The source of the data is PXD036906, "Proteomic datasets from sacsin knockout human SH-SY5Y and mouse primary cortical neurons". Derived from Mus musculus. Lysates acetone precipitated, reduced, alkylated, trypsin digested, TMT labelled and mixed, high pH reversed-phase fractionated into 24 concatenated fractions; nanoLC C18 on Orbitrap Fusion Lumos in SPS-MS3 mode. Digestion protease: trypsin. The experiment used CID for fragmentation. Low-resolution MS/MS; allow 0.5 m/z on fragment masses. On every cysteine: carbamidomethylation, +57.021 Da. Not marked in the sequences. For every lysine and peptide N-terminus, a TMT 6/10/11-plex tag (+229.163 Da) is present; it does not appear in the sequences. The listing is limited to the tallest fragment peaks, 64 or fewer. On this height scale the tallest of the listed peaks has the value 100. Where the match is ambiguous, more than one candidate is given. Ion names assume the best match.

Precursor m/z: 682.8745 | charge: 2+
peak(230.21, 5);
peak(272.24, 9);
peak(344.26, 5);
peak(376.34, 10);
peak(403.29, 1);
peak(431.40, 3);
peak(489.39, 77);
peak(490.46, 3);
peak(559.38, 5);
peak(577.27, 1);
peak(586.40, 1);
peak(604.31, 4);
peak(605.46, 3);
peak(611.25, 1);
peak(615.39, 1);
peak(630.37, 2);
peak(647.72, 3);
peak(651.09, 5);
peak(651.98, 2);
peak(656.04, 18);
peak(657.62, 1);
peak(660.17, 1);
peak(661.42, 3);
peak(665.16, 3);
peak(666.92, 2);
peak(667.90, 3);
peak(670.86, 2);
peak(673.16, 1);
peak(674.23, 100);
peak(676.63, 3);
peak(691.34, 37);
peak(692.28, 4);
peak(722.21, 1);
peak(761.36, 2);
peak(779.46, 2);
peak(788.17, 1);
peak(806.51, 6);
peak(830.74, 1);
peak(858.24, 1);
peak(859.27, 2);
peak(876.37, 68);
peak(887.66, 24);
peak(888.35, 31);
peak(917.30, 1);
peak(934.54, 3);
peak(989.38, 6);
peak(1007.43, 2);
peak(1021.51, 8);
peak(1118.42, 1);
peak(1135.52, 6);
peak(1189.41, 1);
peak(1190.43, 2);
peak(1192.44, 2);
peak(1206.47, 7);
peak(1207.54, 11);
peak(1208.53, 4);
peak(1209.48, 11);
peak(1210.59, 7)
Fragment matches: 376.34: y(1) +K | 489.39: y(2) +L | 604.31: y(3) +D | 691.34: y(4) +S | 806.51: y(5) +D | 934.54: y(6) +Q | 1021.51: y(7) +S | 344.26: b(1) +N | 431.40: b(2) +S | 559.38: b(3) +Q | 761.36: b(5) +DS | 876.37: b(6) +D | 989.38: b(7) +L | 859.27: b(6)-NH3 | 490.46: y(2) 13C | 692.28: y(4) 13C
Possible sequences:
1. NSQDSDLK [99%]
Formula: C51[13C]8H99N13[15N]2O21; Calculated monoisotopic mass: 1363.7349 Da; Cleavages seen: 7 of 7; Measured neutral mass: 1363.734 Da; Residues the ladder does not order: none